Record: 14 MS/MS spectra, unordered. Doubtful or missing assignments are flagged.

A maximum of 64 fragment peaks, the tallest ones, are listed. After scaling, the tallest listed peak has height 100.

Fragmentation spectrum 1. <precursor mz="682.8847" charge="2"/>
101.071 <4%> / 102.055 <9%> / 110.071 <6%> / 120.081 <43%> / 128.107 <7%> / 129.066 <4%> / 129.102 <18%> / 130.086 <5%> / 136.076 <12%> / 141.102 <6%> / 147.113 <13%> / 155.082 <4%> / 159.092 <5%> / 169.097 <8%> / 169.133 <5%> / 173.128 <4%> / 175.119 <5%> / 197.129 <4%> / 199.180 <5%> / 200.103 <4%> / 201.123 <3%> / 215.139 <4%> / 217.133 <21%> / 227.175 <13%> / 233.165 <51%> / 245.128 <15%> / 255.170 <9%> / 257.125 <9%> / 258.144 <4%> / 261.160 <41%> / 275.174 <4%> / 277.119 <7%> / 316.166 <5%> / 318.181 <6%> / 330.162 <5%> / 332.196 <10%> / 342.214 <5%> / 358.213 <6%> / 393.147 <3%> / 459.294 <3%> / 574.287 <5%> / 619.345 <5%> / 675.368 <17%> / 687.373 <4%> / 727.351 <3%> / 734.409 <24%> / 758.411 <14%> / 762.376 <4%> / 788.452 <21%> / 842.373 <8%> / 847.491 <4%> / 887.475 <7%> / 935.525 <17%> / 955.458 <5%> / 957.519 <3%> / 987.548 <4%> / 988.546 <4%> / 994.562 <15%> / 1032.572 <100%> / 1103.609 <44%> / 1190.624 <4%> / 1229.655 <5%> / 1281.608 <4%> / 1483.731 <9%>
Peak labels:
mz,ion
147.113,y1 +K
275.174,y2 +Q
459.294,y4 +LA
675.368,y6 +SE
788.452,y7 +L
935.525,y8 +F
1032.572,y9 +P
1103.609,y10 +A
261.160,b2 +FI
332.196,b3 +A
129.102,y1-H2O
130.086,y1-NH3
258.144,y2-NH3
887.475,b8-H2O
233.165,a2
141.102,internal AP-CO
169.097,internal AP
173.128,internal LS-CO
200.103,internal AQ
201.123,internal LS
217.133,internal PF-CO
245.128,internal PF
316.166,internal APF
358.213,internal PFL
574.287,internal PFLSE
687.373,internal PFLSEL
101.071,immonium Q
102.055,immonium E
120.081,immonium F
Top candidate: FIAPFLSELAQK as its M+1 isotope - confident
Elemental formula: C66H102N14O17
Intensity explained: 67%
Cleavages seen: 8 of 11
Residues whose order the peaks leave open: F1-I2, S7-E8, L9-A10

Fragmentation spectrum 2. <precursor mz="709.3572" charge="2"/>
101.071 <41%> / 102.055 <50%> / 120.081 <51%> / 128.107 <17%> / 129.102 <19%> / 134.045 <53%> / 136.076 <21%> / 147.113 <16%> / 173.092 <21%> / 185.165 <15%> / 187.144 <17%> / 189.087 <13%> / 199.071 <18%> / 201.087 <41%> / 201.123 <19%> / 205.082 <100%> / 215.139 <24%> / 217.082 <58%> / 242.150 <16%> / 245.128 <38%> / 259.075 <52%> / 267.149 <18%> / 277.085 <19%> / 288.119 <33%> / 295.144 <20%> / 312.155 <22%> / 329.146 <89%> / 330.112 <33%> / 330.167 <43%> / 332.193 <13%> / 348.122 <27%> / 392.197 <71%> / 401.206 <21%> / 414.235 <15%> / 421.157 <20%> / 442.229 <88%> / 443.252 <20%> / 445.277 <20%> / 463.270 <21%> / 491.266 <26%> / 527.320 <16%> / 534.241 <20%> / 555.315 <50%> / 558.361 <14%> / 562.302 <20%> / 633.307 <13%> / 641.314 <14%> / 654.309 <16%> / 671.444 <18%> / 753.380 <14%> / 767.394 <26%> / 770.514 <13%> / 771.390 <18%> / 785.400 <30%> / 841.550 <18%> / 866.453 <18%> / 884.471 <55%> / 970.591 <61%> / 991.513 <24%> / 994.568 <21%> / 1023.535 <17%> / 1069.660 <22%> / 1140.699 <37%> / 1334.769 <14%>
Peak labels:
mz,ion
134.045,y1 +D
205.082,y2 +A
421.157,y4 +SE
534.241,y5 +L
633.307,y6 +V
201.087,b2 +AE
329.146,b3 +Q
442.229,b4 +L
555.315,b5 +I
785.400,b7 +TE
884.471,b8 +V
767.394,b7-H2O
173.092,a2
414.235,a4
527.320,a5
288.119,internal SEA
312.155,internal TEV-H2O
330.167,internal TEV
401.206,internal LSEA
443.252,internal ITEV
101.071,immonium Q
102.055,immonium E
Top candidate: AEQLITEVLSEAD - confident
Elemental formula: C60H100N14O25
Intensity explained: 46%
Cleavages seen: 9 of 12
Peptide ends: one end was not made by the enzyme
Residues whose order the peaks leave open: A1-E2, T6-E7, S10-E11

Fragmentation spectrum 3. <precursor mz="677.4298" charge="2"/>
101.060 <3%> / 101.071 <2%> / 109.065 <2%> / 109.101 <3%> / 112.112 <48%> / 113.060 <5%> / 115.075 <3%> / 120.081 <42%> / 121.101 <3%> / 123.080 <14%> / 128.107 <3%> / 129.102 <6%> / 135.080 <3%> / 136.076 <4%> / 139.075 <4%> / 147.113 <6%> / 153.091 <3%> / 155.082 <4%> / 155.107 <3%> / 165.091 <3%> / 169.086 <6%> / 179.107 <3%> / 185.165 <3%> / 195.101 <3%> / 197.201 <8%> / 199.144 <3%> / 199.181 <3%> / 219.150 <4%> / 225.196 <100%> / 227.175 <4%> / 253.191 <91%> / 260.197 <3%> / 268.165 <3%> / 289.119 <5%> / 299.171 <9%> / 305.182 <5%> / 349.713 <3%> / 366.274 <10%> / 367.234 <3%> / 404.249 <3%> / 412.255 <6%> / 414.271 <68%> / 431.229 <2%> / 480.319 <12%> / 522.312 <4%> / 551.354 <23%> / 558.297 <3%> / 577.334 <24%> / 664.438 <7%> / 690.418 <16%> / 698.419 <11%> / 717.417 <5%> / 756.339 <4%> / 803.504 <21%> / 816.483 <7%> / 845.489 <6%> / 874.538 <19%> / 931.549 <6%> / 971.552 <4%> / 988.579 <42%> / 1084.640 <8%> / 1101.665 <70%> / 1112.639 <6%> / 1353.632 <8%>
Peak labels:
mz,ion
147.113,y1 +K
260.197,y2 +I
414.271,y4 +PG
577.334,y5 +Y
690.418,y6 +L
803.504,y7 +L
874.538,y8 +A
988.579,y9 +N
1101.665,y10 +L
253.191,b2 +[+26.0157]-IL
366.274,b3 +L
480.319,b4 +N
551.354,b5 +A
664.438,b6 +L
129.102,y1-H2O
971.552,y9-NH3
1084.640,y10-NH3
112.112,a1
225.196,a2
155.082,internal PG
199.181,internal LL-CO
227.175,internal LL
268.165,internal PGI
299.171,internal LNA
412.255,internal LLNA
431.229,internal LYPG
136.076,immonium Y
Top candidate: [+26.0157]-ILLNALLYPGIK - probable
Intensity explained: 75%
Cleavages seen: 9 of 11
Residues whose order the peaks leave open: I1-L2, P9-G10

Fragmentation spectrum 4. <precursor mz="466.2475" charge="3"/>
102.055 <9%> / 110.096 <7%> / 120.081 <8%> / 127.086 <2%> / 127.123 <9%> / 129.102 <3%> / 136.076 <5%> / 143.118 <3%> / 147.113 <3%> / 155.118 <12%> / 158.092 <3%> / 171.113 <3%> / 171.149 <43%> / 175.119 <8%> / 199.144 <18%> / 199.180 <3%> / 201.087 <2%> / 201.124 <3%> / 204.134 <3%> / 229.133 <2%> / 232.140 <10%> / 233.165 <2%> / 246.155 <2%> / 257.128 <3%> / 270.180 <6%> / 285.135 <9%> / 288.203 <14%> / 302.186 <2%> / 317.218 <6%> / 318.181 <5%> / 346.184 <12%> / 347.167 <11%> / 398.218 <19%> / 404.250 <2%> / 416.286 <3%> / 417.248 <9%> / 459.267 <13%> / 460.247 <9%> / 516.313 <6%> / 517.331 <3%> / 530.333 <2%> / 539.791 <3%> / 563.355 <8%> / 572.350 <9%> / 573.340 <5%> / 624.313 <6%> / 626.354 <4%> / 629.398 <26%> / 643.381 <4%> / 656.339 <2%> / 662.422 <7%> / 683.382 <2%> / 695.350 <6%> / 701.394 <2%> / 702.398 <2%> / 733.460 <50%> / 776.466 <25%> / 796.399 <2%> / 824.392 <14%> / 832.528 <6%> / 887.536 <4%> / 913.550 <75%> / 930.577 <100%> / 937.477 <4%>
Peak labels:
mz,ion
175.119,y1 +R
232.140,y2 +G
346.184,y3 +N
459.267,y4 +L
572.350,y5 +L
701.394,y6 +E
285.135,b2 +FH
398.218,b3 +L
624.313,b5 +PE
695.350,b6 +A
824.392,b7 +E
937.477,b8 +L
158.092,y1-NH3
683.382,y6-H2O
796.399,a7
102.055,immonium E
120.081,immonium F
702.398,y6 M+1
Top candidate: FHLPEAELLNGR as its M+1 isotope - probable
Elemental formula: C63H98N18O18
Intensity explained: 21%
Cleavages seen: 9 of 11
Residues whose order the peaks leave open: F1-H2, P4-E5

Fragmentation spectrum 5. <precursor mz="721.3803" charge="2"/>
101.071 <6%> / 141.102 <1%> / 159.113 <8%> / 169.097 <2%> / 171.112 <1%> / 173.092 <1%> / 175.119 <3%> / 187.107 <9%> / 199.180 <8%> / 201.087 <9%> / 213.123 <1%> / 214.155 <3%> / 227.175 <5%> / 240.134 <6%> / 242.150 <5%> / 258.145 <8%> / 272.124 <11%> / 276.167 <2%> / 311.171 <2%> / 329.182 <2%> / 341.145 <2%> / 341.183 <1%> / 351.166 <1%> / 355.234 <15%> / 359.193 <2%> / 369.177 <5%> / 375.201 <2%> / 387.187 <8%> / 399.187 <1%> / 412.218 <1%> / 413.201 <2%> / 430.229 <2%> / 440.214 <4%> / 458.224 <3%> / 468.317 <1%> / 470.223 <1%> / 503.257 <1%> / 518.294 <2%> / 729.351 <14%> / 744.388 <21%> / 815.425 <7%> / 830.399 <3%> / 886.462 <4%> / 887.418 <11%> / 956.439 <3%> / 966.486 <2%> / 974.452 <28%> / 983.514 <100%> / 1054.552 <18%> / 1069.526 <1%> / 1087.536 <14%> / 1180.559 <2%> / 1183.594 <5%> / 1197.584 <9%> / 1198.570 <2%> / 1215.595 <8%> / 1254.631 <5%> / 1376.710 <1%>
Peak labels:
mz,ion
175.119,y1 +R
375.201,y3 +AE
503.257,y4 +Q
729.351,y6 +PE
830.399,y7 +T
887.418,y8 +G
974.452,y9 +S
1087.536,y10 +I
1215.595,y11 +Q
227.175,b2 +II
355.234,b3 +Q
468.317,b4 +I
956.439,y9-H2O
1069.526,y10-H2O
1197.584,y11-H2O
1198.570,y11-NH3
199.180,a2
240.134,internal ISG-H2O
258.145,internal ISG
311.171,internal QIS-H2O
329.182,internal QIS
359.193,internal ISGT
101.071,immonium Q
Top candidate: IIQISGTPEQAER - probable
Elemental formula: C61H104N18O22
Intensity explained: 38%
Cleavages seen: 9 of 12
Residues whose order the peaks leave open: P8-E9, A11-E12

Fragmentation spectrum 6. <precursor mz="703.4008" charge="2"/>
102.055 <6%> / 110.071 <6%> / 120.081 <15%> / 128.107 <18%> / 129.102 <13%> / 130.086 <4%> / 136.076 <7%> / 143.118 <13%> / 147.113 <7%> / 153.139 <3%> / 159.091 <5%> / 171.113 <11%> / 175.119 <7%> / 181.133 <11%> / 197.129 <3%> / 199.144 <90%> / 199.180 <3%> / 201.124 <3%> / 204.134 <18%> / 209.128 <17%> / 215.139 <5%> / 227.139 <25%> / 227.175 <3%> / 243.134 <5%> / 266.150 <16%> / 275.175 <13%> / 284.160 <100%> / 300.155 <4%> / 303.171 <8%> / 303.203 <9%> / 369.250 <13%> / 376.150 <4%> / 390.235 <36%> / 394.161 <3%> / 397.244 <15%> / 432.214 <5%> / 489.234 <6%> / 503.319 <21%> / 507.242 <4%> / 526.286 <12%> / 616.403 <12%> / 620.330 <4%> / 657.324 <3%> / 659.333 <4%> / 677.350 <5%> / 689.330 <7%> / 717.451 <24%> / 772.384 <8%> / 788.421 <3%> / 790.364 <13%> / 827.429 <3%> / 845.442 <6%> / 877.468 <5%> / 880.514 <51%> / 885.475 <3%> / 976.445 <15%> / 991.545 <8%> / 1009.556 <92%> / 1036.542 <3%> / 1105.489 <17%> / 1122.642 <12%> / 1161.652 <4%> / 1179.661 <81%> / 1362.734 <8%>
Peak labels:
mz,ion
147.113,y1 +K
204.134,y2 +G
303.203,y3 +V
390.235,y4 +S
503.319,y5 +I
616.403,y6 +I
717.451,y7 +T
880.514,y8 +Y
1009.556,y9 +E
1122.642,y10 +I
1179.661,y11 +G
227.139,b2 +[+42.0106]-AL
284.160,b3 +G
397.244,b4 +I
526.286,b5 +E
129.102,y1-H2O
130.086,y1-NH3
991.545,y9-H2O
1161.652,y11-H2O
209.128,b2-H2O
266.150,b3-H2O
772.384,b7-H2O
885.475,b8-H2O
199.144,a2
369.250,a4
143.118,internal LG-CO
171.113,internal LG
197.129,internal TI-H2O
199.180,internal II-CO
201.124,internal IS
215.139,internal TI
227.175,internal II
243.134,internal IE
300.155,internal GIE
376.150,internal EYT-H2O
394.161,internal EYT
507.242,internal IEYT
102.055,immonium E
136.076,immonium Y
Top candidate: [+42.0106]-ALGIEYTIISVGK - likely

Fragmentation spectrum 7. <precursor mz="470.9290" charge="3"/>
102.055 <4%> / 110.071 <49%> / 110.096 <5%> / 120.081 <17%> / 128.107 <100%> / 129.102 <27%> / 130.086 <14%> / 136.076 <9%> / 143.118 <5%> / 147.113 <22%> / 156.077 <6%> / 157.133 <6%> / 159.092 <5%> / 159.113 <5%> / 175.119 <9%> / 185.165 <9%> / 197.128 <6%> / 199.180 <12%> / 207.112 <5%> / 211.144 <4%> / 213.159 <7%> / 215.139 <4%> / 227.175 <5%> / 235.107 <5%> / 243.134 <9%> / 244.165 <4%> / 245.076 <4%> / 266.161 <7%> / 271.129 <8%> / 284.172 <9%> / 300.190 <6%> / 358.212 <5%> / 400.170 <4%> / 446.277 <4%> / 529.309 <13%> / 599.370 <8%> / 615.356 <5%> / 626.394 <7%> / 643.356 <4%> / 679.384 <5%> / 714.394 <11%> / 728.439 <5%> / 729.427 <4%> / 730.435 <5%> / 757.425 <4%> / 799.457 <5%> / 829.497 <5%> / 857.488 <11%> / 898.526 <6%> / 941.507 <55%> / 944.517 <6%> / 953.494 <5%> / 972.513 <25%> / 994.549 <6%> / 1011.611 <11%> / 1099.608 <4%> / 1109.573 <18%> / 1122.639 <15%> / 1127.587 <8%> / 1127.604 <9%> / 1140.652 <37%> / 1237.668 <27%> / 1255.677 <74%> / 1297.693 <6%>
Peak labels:
mz,ion
147.113,y1 +K
284.172,y2 +H
643.356,y5 +PYV
799.457,y6 +R
898.526,y7 +V
1011.611,y8 +L
1140.652,y9 +E
1255.677,y10 +D
271.129,b2 +[+42.0106]-LD
400.170,b3 +E
1127.604,b9
129.102,y1-H2O
130.086,y1-NH3
266.161,y2-H2O
1122.639,y9-H2O
1237.668,y10-H2O
128.107,a1
243.134,a2
1099.608,a9
185.165,internal LV-CO
213.159,internal LV
245.076,internal DE
102.055,immonium E
110.071,immonium H
136.076,immonium Y
Top candidate: [+42.0106]-LDELVRPYVHK - likely

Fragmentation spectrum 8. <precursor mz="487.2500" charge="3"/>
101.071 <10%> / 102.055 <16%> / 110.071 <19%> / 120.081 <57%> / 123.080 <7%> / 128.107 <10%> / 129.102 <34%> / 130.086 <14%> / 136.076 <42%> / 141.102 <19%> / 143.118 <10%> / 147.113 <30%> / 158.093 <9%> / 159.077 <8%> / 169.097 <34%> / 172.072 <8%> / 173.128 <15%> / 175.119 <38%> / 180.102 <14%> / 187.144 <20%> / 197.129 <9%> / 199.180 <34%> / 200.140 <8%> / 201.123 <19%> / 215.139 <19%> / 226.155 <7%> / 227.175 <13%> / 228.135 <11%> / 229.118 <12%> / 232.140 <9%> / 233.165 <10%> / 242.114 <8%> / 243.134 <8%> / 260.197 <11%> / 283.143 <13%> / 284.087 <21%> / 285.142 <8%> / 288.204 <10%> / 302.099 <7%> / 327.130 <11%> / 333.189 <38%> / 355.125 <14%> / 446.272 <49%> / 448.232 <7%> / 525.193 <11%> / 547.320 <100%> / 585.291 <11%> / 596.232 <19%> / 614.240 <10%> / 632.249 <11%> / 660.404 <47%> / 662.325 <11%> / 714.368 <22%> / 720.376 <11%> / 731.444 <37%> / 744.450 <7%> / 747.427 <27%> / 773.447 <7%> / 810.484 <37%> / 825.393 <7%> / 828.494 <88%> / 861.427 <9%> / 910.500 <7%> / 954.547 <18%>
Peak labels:
mz,ion
175.119,y1 +R
232.140,y2 +G
333.189,y3 +T
446.272,y4 +L
547.320,y5 +T
660.404,y6 +L
731.444,y7 +A
828.494,y8 +P
302.099,b3 +EGD
632.249,b7
158.093,y1-NH3
810.484,y8-H2O
284.087,b3-H2O
355.125,b4-H2O
614.240,b7-H2O
102.055,a1
159.077,a2
141.102,internal AP-CO
169.097,internal AP
187.144,internal LT-CO
197.129,internal LT-H2O
215.139,internal LT
Top candidate: EGDASTAPALTLTGR - likely

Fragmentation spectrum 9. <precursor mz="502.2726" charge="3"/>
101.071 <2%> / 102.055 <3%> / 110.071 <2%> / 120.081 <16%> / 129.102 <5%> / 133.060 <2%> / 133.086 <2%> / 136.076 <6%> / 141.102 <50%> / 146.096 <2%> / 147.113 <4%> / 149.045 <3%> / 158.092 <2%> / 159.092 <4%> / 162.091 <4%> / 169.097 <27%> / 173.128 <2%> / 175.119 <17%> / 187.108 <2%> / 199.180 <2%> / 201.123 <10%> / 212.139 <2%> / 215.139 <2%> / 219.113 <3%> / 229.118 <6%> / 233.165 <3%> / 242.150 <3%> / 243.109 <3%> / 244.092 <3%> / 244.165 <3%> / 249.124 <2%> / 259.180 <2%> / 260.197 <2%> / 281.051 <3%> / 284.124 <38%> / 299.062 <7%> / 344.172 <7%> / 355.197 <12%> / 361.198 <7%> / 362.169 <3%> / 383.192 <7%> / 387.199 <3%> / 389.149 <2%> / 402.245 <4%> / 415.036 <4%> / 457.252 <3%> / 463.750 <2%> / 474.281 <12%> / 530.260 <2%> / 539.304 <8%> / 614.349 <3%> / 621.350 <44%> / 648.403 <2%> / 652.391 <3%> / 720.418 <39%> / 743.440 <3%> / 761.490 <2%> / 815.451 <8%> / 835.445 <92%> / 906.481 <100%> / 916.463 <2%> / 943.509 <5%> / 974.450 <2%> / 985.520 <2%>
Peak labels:
mz,ion
175.119,y1 +R
402.245,y4 +GIG
539.304,y5 +H
652.391,y6 +I
815.451,y7 +Y
943.509,y8 +Q
229.118,b2 +VE
158.092,y1-NH3
463.750,y8-NH3++
201.123,a2
101.071,immonium Q
102.055,immonium E
110.071,immonium H
120.081,immonium F
136.076,immonium Y
Top candidate: VEFALQYIHGIGR as its M+2 isotope - possible / VEFALQ[+0.9840]YIHGIGR as its M+1 isotope - unlikely

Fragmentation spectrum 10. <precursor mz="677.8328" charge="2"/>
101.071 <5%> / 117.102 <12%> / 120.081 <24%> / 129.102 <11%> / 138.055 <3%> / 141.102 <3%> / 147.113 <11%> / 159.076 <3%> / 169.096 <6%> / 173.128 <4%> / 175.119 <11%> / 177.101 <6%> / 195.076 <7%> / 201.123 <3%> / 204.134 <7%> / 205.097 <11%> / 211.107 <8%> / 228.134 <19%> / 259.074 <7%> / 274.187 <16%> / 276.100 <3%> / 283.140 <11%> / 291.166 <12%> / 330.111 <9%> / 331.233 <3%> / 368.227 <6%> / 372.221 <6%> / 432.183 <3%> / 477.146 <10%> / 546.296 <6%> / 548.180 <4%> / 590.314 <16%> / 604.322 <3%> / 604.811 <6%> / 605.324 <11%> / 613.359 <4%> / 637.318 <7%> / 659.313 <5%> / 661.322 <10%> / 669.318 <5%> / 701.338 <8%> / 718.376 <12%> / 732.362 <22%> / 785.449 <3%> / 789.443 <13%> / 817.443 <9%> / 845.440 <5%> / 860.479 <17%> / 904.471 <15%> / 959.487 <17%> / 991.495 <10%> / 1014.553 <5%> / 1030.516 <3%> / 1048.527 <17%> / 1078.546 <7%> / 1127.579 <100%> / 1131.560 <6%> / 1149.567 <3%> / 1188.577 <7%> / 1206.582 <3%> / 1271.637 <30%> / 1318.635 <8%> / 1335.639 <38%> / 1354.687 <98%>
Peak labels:
mz,ion
147.113,y1 +K
331.233,y3 +AL
590.314,y6 +GSD
718.376,y7 +Q
817.443,y8 +V
904.471,y9 +S
991.495,y10 +S
1048.527,y11 +G
1149.567,y12 +T
1206.582,y13 +G
205.097,b2 +FG
129.102,y1-H2O
701.338,y7-NH3
1030.516,y11-H2O
1131.560,y12-H2O
1188.577,y13-H2O
432.183,b5-H2O
177.101,a2
101.071,immonium Q
120.081,immonium F
Top candidate: FGTGSSVQGSDALK as its M+1 isotope - probable
Elemental formula: C57H92N16O22
Intensity explained: 24%
Cleavages seen: 10 of 13
Residues whose order the peaks leave open: G9-D11, A12-L13

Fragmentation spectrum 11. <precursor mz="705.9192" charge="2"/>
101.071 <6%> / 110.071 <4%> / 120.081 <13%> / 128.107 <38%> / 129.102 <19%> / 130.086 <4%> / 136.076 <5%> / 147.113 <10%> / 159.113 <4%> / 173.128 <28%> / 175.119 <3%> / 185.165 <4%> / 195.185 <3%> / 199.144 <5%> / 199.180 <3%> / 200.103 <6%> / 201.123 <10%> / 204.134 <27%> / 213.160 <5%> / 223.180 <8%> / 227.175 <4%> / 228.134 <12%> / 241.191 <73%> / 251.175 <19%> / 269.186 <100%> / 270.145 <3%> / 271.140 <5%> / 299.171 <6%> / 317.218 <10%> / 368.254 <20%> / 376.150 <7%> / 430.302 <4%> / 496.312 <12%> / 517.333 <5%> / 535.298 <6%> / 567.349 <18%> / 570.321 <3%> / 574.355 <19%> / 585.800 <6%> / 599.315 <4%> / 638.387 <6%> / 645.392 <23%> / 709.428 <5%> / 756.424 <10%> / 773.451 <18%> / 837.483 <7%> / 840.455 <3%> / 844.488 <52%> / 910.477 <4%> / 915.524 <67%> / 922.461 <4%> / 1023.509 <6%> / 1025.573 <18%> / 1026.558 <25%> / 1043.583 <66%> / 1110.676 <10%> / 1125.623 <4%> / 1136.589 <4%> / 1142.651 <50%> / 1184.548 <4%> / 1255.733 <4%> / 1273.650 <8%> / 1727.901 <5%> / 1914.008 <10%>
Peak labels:
mz,ion
147.113,y1 +K
204.134,y2 +G
317.218,y3 +I
430.302,y4 +L
517.333,y5 +S
574.355,y6 +G
645.392,y7 +A
773.451,y8 +Q
844.488,y9 +A
915.524,y10 +A
1043.583,y11 +Q
1142.651,y12 +V
1255.733,y13 +L
269.186,b2 +[+42.0106]-LL
368.254,b3 +V
496.312,b4 +Q
567.349,b5 +A
638.387,b6 +A
837.483,b8 +QA
129.102,y1-H2O
130.086,y1-NH3
756.424,y8-NH3
1025.573,y11-H2O
1026.558,y11-NH3
1125.623,y12-NH3
251.175,b2-H2O
128.107,a1
241.191,a2
173.128,internal SL-CO
185.165,internal LV-CO
199.180,internal LI-CO
200.103,internal QA
201.123,internal SL
213.160,internal LV
227.175,internal LI
228.134,internal VQ
271.140,internal QAA
299.171,internal VQA
101.071,immonium Q
Top candidate: [+42.0106]-LLVQAAQAGSLIGK - probable
Elemental formula: C63H111N17O19
Intensity explained: 86%
Cleavages seen: 13 of 13
Residues whose order the peaks leave open: none

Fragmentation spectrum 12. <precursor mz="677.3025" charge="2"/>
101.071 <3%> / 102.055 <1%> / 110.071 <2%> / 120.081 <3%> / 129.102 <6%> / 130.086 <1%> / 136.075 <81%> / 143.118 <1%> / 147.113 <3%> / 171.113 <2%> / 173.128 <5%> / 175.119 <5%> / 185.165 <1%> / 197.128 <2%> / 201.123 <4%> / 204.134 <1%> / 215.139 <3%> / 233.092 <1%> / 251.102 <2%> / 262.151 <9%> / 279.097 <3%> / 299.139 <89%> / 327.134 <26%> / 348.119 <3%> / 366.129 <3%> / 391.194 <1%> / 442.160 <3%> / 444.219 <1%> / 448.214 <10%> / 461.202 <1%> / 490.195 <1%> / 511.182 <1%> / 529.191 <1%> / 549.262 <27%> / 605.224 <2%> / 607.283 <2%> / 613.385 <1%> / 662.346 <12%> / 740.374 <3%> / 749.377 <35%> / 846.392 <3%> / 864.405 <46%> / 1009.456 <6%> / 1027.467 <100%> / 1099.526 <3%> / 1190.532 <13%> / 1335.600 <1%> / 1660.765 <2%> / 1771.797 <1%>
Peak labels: -
Top candidate: no confident match

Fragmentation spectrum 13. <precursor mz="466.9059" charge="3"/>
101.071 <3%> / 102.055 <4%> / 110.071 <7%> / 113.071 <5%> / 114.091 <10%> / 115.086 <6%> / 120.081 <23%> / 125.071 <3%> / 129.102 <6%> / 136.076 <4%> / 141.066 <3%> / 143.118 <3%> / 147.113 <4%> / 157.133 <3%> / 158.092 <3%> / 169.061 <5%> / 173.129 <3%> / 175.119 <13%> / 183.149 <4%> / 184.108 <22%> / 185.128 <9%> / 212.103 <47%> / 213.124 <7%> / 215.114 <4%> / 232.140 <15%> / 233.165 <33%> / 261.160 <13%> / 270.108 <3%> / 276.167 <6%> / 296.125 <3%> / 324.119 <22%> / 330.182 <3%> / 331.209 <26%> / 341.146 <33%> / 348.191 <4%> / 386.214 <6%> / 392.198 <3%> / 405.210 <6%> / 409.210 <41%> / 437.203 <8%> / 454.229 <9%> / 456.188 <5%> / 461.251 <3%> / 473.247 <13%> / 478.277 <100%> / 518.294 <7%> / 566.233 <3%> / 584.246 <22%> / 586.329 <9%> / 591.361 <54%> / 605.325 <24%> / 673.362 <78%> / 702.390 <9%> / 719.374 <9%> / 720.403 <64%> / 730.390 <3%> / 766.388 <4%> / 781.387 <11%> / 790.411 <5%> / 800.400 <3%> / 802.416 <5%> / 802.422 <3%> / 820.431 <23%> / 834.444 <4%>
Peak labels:
mz,ion
175.119,y1 +R
276.167,y2 +T
405.210,y3 +E
518.294,y4 +L
605.325,y5 +S
456.188,b3 +[+26.0157]-EYH
584.246,b4 +Q
158.092,y1-NH3
566.233,b4-H2O
101.071,immonium Q
102.055,immonium E
110.071,immonium H
136.076,immonium Y
Top candidate: [+26.0157]-EYHQPLSLETR - unlikely

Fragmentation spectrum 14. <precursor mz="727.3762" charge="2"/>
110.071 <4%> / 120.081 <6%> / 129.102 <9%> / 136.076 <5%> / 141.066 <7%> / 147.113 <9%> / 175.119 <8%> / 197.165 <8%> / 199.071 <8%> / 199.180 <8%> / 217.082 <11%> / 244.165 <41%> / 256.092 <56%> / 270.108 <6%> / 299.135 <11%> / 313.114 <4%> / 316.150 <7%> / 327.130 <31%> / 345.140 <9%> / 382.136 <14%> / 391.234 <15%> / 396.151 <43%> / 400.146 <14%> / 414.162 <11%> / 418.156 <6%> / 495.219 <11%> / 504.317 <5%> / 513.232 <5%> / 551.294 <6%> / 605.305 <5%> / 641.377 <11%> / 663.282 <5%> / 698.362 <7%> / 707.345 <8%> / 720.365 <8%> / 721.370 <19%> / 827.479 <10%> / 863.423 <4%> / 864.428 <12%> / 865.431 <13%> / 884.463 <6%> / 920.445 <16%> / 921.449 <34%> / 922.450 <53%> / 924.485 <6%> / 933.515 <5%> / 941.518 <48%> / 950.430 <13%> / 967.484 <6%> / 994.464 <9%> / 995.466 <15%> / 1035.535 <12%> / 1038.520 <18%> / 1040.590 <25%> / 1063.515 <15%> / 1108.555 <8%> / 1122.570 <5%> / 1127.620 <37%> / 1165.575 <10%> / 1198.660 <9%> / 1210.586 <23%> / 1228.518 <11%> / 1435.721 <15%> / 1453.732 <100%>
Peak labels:
mz,ion
147.113,y1 +K
244.165,y2 +P
391.234,y3 +F
504.317,y4 +L
641.377,y5 +H
827.479,y7 +SV
941.518,y8 +N
1040.590,y9 +V
1127.620,y10 +S
1198.660,y11 +A
141.066,b2 +[+26.0157]-GG
256.092,b3 +D
327.130,b4 +A
414.162,b5 +S
513.232,b6 +V
950.430,b10
1063.515,b11 +L
1210.586,b12 +F
129.102,y1-H2O
924.485,y8-NH3
396.151,b5-H2O
495.219,b6-H2O
299.135,a4
110.071,immonium H
120.081,immonium F
Top candidate: [+26.0157]-GGDASVNSVHLFPK - probable
Intensity explained: 47%
Cleavages seen: 11 of 13
Residues whose order the peaks leave open: G1-G2, S8-V9

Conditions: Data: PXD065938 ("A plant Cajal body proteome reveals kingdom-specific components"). This one is from Nicotiana benthamiana. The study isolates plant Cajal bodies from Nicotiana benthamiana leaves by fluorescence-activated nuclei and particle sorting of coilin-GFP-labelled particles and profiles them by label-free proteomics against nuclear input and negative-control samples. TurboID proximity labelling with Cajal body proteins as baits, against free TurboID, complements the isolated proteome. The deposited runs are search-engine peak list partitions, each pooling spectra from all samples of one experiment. The digestion used trypsin. Charge deconvolution was applied to those fragments whose charge was readable.